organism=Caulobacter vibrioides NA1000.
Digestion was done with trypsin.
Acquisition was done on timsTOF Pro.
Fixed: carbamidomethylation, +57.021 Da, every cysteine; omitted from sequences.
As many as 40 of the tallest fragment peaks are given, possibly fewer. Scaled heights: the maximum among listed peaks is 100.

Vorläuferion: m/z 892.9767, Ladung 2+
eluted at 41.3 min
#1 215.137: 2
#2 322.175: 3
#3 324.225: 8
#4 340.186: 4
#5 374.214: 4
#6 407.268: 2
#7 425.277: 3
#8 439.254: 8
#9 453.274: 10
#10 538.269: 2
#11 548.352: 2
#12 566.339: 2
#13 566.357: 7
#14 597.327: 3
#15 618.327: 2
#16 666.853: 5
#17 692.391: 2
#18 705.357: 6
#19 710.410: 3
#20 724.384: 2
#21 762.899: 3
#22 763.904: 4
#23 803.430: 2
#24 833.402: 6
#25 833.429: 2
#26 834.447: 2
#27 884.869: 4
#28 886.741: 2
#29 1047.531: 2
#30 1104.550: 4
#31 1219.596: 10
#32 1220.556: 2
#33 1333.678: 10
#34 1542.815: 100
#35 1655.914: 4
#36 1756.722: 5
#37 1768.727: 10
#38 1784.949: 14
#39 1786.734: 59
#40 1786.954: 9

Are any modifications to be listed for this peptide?
Yes, namely deamidation on N6.

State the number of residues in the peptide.
Its length is 16 residues.

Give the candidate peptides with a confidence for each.
EIPILN[Deamidated]GTIQSLSQDR 99%

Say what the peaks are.
215.137 (a2), 322.175 (b3-H2O), 340.186 (b3), 425.277 (a4), 439.254 (int PILN[Deamidated]), 453.274 (b4), 548.352 (b5-H2O), 566.357 (b5), 597.327 (int PILN[Deamidated]GT), 618.327 (y5), 666.853 (y12++), 705.357 (y6), 762.899 (y14-H2O++), 833.402 (y7), 1047.531 (y9), 1104.550 (y10), 1219.596 (y11), 1542.815 (y14), 1655.914 (y15), 1784.949 (prec)

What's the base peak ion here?
That peak, m/z 1542.815, is y14: the last 14 residues (PILNGTIQSLSQDR), charge 1+.